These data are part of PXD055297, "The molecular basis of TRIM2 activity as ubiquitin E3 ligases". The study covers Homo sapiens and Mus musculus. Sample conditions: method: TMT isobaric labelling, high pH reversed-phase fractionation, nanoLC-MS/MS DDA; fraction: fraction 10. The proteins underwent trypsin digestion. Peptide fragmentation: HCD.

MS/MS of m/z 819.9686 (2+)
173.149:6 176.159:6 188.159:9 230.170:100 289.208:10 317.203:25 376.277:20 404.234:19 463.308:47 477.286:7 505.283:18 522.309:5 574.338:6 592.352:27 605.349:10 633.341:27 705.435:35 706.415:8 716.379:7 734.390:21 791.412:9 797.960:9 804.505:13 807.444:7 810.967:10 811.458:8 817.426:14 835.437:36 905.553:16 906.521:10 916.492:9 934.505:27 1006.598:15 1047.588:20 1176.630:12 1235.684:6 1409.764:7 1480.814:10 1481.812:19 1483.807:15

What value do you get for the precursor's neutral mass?
It comes to 1637.923 Da, via (m/z − 1.00728) × 2.

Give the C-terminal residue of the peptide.
K (lysine).

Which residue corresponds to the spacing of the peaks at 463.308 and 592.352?
They sit 129.044 apart, and that matches glutamate (E) (residue mass 129.043).

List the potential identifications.
(+229.16)-SSTQTTVLESK(+229.16) [99%]

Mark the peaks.
230.170 -> tag ion, 463.308 -> y2, 835.437 -> b6, 705.435 -> y4, 633.341 -> b4, 934.505 -> b7, 592.352 -> y3, 317.203 -> b1, 734.390 -> b5, 1047.588 -> b8, 376.277 -> y1, 404.234 -> b2, 505.283 -> b3, 905.553 -> y6, 1006.598 -> y7, 817.426 -> b6-H2O, 804.505 -> y5, 1176.630 -> b9, 289.208 -> a1, 605.349 -> a4, 810.967 -> parent-H2O 2+, 916.492 -> b7-H2O, 811.458 -> parent-NH3 2+, 807.444 -> a6, 716.379 -> b5-H2O, 477.286 -> a3, 574.338 -> y3-H2O

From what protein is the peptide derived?
Midasin (Mdn1, A2ANY6, Mus musculus), residues 1345 to 1355.

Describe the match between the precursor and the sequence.
The mass error is -0.9 ppm, as the calculated m/z is 819.9694.

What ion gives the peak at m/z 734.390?
m/z 734.390 is b5: the first 5 residues (SSTQT), charge 1+.